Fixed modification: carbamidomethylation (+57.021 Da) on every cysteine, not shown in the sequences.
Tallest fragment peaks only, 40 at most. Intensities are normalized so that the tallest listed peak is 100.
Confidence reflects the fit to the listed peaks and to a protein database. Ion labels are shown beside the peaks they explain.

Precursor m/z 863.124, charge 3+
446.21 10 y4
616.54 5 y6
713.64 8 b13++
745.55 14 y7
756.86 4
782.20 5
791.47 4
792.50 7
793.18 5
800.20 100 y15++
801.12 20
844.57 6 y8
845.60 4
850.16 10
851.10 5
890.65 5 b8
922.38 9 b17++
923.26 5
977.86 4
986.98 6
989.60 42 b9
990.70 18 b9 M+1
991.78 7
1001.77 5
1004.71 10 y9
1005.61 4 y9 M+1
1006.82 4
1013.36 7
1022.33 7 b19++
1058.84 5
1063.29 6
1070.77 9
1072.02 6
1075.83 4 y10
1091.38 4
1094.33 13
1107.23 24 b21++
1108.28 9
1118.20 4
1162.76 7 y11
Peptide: LVHDPSLQVPPELSACVEAVASLR - 0.99
Mods: only the fixed ones
Explained intensity: 63%
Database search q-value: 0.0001
Protein: Uncharacterized protein (Tb05.1P6.140, Q57ZS6)
Position in protein: 600-623
Organism: Trypanosoma brucei
Neutral mass: 2586.350 Da
Order taken from the database: L1-Q8, P10-L13, S22-R24

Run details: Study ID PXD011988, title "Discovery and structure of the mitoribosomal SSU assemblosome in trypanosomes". Organism: Trypanosoma brucei brucei TREU927. The sample: strain: TREU927; material: affinity-purified mitoribosomal small subunit assembly intermediate. Digested with trypsin. Recorded on LTQ Orbitrap Elite. The fragment scans are low resolution (about ±0.5 m/z).